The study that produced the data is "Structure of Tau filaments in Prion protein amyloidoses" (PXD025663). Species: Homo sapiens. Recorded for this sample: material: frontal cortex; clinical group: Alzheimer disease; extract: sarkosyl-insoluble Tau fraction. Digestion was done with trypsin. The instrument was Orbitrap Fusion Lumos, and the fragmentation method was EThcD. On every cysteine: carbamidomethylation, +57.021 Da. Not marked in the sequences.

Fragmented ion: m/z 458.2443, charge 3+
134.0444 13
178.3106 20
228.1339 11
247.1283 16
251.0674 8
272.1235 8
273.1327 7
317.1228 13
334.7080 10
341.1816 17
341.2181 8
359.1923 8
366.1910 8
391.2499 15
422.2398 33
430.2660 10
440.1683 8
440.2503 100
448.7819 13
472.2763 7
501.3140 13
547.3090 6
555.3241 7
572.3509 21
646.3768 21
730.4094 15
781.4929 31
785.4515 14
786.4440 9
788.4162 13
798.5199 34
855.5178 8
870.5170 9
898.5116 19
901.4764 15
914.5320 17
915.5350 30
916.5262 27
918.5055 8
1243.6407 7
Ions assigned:
* 472.2763 = z4
* 1243.6407 = c11
Candidates, best first: {"NTNVEDVLNARK": "tentative"}